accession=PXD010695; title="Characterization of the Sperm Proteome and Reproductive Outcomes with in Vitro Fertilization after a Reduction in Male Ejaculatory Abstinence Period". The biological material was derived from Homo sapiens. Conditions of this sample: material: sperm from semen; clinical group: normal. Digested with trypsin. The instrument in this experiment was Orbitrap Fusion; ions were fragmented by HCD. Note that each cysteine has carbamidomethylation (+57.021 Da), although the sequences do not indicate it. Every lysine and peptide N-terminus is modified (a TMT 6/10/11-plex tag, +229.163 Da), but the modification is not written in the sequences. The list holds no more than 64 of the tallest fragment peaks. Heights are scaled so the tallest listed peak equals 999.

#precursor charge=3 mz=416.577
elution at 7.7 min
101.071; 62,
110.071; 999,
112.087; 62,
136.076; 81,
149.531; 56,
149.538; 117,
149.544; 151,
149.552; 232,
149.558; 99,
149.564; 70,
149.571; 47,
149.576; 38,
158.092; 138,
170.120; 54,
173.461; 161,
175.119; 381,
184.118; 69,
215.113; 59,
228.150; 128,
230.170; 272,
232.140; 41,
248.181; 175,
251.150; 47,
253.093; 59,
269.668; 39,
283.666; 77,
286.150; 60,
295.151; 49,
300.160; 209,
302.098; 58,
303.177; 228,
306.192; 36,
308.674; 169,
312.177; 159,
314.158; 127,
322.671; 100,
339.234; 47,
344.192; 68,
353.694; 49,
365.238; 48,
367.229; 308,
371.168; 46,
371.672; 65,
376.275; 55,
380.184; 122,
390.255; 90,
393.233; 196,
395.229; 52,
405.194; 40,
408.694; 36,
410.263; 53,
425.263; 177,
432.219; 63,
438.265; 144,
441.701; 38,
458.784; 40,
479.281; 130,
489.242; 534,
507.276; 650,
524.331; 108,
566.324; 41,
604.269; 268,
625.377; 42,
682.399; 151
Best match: HAQGTVLHR (firm, 99%)
Mods: only the fixed ones; Backbone bonds with an ion: 8 of 8; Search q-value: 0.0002; Protein match: Coronin-7 (CORO7, P57737); Position in protein: 475-483; Protein's organism: Homo sapiens; Precursor neutral mass: 1246.709 Da; Order not fixed by the main ion series: none
Peak identities:
Imm-H: 110.071
y1: 175.119
b1: 367.229
intact tag: 230.170
y3: 425.263
y2: 312.177
y6: 682.399
b2: 438.265
y1-NH3: 158.092
y4: 524.331
b3(2+): 283.666
b1(2+): 184.118
Imm-Q: 101.071
Imm-R-NH3: 112.087
b5-H2O(2+): 353.694
y2-NH3: 295.151
a1: 339.234
y5: 625.377
b3: 566.324